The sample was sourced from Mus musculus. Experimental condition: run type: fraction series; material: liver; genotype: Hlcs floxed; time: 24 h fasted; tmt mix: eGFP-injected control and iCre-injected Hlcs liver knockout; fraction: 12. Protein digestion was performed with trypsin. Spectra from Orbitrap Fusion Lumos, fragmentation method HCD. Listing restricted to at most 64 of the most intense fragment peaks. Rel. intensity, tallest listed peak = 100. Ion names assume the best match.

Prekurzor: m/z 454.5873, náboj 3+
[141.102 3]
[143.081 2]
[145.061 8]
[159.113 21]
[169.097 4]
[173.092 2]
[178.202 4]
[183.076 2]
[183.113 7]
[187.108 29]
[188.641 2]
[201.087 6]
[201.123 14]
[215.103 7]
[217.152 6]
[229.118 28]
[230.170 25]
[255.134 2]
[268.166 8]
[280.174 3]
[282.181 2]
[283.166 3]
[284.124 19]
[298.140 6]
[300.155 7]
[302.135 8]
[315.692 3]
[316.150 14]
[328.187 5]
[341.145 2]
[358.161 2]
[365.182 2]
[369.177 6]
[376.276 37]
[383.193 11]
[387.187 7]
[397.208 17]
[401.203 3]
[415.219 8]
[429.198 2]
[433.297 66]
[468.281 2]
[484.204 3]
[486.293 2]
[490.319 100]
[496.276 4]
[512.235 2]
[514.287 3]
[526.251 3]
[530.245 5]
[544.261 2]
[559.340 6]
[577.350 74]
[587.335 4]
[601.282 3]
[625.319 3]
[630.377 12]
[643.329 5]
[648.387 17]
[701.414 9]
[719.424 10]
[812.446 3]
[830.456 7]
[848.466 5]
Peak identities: 376.276 [y1 +K[TMT6plex]] | 188.641 [y1 2+] | 433.297 [y2 +G] | 217.152 [y2 2+] | 490.319 [y3 +G] | 577.350 [y4 +S] | 648.387 [y5 +A] | 719.424 [y6 +A] | 848.466 [y7 +E] | 229.118 [b2 +ID] | 328.187 [b3 +V] | 415.219 [b4 +S] | 514.287 [b5 +V] | 643.329 [b6 +E] | 559.340 [y4-H2O] | 280.174 [y4-H2O 2+] | 630.377 [y5-H2O] | 315.692 [y5-H2O 2+] | 701.414 [y6-H2O] | 830.456 [y7-H2O] | 397.208 [b4-H2O] | 496.276 [b5-H2O] | 625.319 [b6-H2O] | 201.123 [a2] | 486.293 [a5] | 143.081 [int(AA)] | 145.061 [int(SG)] | 159.113 [int(VS-CO)] | 169.097 [int(VS-H2O)] | 173.092 [int(EA-CO)] | 183.076 [int(EA-H2O)] | 187.108 [int(VS)] | 201.087 [int(EA)] | 215.103 [int(DV)] | 284.124 [int(DVS-H2O)] | 298.140 [int(SVE-H2O)] | 300.155 [int(VEA)] | 302.135 [int(DVS)] | 316.150 [int(SVE)] | 387.187 [int(SVEA)] | 401.203 [int(DVSV)] | 230.170 [cleaved tag]
What it could be:
#1 IDVSVEAASGGK[TMT6plex] (99%)
Matched intensity: 88%
Bond coverage: 10 of 11
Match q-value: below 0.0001
Source protein: Dihydrolipoyl dehydrogenase, mitochondrial (Dld, O08749)
Location: 289-300
Organism: Mus musculus
Neutral mass: 1360.740 Da
Residues the ladder does not order: I1-D2